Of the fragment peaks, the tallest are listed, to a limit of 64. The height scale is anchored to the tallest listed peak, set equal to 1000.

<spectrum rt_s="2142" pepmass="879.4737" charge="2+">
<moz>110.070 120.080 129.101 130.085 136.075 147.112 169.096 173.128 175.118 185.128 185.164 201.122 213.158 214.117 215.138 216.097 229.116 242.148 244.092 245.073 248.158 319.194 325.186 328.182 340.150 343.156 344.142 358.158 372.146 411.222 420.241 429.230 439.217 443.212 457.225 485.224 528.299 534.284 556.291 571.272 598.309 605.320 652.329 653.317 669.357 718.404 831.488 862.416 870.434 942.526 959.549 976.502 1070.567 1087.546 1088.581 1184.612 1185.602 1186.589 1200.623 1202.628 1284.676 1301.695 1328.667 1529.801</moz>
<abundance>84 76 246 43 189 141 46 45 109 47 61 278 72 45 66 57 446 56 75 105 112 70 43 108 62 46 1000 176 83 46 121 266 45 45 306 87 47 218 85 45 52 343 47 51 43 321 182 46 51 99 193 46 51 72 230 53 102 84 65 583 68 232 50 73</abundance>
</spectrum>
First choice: VEDLVNEQILANTATK
Assignment confidence: 90%
Modifications: none
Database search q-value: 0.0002
Observed mass: 1756.933 Da
Fragment matches: y(1)-H2O (129.101) | y(1)-NH3 (130.085) | y(1) (147.112) | internal LA (185.128) | internal LV-CO (185.164) | a(2) (201.122) | internal LV (213.158) | internal VN (214.117) | internal NT (216.097) | b(2) (229.116) | internal QI (242.148) | internal NE (244.092) | internal ED (245.073) | y(2) (248.158) | y(3) (319.194) | internal DLV (328.182) | internal VNE (343.156) | b(3) (344.142) | internal EDL (358.158) | internal NEQ (372.146) | y(4) (420.241) | a(4) (429.230) | b(4)-H2O (439.217) | b(4) (457.225) | a(5) (528.299) | y(5) (534.284) | b(5) (556.291) | y(6) (605.320) | b(6)-H2O (652.329) | y(7) (718.404) | y(8) (831.488) | y(9) (959.549) | y(10)-H2O (1070.567) | y(10) (1088.581) | y(11)-H2O (1184.612) | y(11)-NH3 (1185.602) | y(11) (1202.628) | y(12)-NH3 (1284.676) | y(12) (1301.695) | y(14) (1529.801)

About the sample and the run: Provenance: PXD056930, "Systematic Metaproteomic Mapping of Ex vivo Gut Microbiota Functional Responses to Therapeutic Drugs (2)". Sample conditions: organism: human gut metagenome; material: feces (ex vivo cultured gut microbiota). Proteolytic enzyme: trypsin. Instrument: Orbitrap Exploris 480 (fragmentation by HCD).